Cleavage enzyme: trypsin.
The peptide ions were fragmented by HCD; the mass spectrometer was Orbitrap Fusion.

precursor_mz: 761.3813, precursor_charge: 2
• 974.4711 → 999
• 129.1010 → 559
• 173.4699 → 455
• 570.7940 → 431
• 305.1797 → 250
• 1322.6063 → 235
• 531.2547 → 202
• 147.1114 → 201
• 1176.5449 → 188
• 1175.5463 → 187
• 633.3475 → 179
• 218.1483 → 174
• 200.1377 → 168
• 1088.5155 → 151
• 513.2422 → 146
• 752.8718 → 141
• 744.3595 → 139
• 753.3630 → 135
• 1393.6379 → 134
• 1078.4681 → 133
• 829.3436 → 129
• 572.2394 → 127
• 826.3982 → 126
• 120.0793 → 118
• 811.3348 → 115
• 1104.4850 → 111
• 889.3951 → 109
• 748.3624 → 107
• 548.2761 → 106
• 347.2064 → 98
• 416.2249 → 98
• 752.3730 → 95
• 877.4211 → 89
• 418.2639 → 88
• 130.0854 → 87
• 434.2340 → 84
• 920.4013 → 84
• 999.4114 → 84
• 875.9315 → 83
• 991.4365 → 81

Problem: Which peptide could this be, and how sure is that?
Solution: KAFSNPEDTNLSAK (99%)

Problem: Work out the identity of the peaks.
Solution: 120.0793 = imm. F, 129.1010 = y1-H2O, 130.0854 = y1-NH3, 147.1114 = y1, 200.1377 = b2, 218.1483 = y2, 305.1797 = y3, 347.2064 = b3, 416.2249 = b4-H2O, 418.2639 = y4, 434.2340 = b4, 531.2547 = b5-NH3, 548.2761 = b5, 633.3475 = y6, 752.3730 = precursor-H2O²⁺, 752.8718 = precursor-NH3²⁺, 877.4211 = y8, 889.3951 = b8, 974.4711 = y9, 1088.5155 = y10, 1104.4850 = b10, 1175.5463 = y11, 1176.5449 = y11+i, 1322.6063 = y12, 1393.6379 = y13

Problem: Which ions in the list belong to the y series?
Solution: y1, y2, y3, y4, y6, y8, y9, y10, y11, y12 and y13.

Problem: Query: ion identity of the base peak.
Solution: That's y9 at m/z 974.4711, in other words the last 9 residues (PEDTNLSAK), charge 1+.

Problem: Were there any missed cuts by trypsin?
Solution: 1 in total, after K1.